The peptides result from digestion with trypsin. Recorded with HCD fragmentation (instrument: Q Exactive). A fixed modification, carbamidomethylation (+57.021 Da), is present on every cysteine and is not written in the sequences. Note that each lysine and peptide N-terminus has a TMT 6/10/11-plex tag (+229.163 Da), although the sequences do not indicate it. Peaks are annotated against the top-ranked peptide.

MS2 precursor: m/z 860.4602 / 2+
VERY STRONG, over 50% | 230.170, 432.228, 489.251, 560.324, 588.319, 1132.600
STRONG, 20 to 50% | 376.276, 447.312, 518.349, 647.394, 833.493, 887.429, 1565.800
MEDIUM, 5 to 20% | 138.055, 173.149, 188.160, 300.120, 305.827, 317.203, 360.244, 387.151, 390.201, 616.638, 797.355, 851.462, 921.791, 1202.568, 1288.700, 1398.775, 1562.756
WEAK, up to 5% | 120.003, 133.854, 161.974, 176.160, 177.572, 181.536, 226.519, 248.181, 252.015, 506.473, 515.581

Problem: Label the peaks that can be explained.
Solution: 230.170 = intact tag | 300.120 = internal-PSD | 317.203 = b1 | 376.276 = y1 | 387.151 = internal-PSDS | 432.228 = b2 | 447.312 = y2 | 489.251 = b3 | 518.349 = y3 | 560.324 = a4 | 588.319 = b4 | 647.394 = y4 | 833.493 = y6 | 851.462 = parent-H2O^2 | 887.429 = b7 | 1132.600 = y9 | 1202.568 = b10 | 1288.700 = y11

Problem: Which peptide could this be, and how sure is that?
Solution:
1) SDGVPSDSVEAAK | secure, 99%

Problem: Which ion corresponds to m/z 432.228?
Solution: The ion b2 gives the peak at m/z 432.228; it corresponds to the first 2 residues (SD), charge 1+.